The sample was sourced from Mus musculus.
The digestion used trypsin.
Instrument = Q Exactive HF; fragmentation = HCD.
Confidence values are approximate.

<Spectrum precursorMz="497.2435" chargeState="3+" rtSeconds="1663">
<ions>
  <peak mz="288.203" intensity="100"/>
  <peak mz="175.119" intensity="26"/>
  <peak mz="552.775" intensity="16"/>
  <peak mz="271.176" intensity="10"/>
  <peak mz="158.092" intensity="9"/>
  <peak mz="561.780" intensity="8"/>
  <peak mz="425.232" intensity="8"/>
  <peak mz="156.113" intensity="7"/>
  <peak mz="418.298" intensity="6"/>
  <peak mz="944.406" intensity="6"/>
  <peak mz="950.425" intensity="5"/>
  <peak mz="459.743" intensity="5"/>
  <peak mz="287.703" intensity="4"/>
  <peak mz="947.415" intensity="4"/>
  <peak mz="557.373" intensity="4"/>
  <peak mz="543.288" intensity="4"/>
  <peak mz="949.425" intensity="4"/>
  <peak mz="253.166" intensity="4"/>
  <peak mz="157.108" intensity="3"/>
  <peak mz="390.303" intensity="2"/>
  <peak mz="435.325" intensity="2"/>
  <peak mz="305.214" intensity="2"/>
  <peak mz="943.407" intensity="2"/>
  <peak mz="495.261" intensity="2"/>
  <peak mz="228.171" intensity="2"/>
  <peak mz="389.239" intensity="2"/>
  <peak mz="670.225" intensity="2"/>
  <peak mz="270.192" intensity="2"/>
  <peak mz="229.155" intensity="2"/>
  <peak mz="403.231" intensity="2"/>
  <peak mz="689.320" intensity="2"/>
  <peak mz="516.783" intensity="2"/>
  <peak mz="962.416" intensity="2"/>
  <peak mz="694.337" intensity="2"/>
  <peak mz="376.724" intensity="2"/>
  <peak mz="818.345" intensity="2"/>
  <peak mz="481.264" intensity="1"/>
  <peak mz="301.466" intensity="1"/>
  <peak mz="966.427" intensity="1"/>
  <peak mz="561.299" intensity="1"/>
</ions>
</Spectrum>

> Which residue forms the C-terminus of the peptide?
Arginine, R.

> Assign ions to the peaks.
175.12 = y1+ | 288.20 = y2+ | 403.23 = y3+ | 418.30 = b1+ | 287.70 = b2++ | 425.23 = b4++ | 157.11 = y1-H2O+ | 158.09 = y1-NH3+ | 270.19 = y2-H2O+ | 271.18 = y2-NH3+ | 543.29 = y5-H3PO4+ | 818.35 = y7-H3PO4+ | 557.37 = b2-NH3+ | 459.74 = b5-H3PO4++ | 495.26 = b6-H3PO4++ | 552.78 = b7-H3PO4++ | 390.30 = a1+ | 305.21 = intact tag

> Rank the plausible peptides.
(+304.21)-LRC(+57.02)DS(+79.97)ADLR
Certainty: very high
Close rivals: none found